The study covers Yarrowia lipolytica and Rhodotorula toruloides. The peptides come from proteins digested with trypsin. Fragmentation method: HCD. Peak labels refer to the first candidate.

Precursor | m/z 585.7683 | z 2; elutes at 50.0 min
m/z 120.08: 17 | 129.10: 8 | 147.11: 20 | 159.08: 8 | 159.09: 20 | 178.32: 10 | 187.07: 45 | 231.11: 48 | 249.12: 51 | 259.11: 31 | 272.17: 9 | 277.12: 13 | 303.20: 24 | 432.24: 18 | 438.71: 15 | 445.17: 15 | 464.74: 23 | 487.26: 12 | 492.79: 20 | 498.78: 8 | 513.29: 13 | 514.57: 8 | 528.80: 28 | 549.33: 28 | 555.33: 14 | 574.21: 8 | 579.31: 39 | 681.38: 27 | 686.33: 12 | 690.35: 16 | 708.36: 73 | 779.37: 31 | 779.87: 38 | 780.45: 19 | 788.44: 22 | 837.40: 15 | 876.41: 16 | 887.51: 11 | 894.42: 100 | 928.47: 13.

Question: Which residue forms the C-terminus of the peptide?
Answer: Lysine, symbol K.

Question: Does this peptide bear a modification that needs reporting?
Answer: No modifications to list.

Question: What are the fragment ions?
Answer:
120.08  imm F
129.10  y(1)-H2O
147.11  y(1)
159.08  internal-GE-CO
187.07  internal-GE
249.12  a(2)
259.11  b(2)-H2O
277.12  b(2)
303.20  y(3)
432.24  y(4)
438.71  y(8)-H2O^2
445.17  b(4)-H2O
574.21  b(5)-H2O
579.31  y(5)
690.35  y(6)-H2O
708.36  y(6)
837.40  y(7)
876.41  y(8)-H2O
894.42  y(8)

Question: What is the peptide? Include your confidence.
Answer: EFGEEFEGVK
P(correct): 99%
Likely co-fragmented peptide: RWIGPAVWEDSHNPGAYRPK (4+, m/z 584.80): b(4) 513.29, b(6) 681.38, b(7) 780.45, y(7) 788.44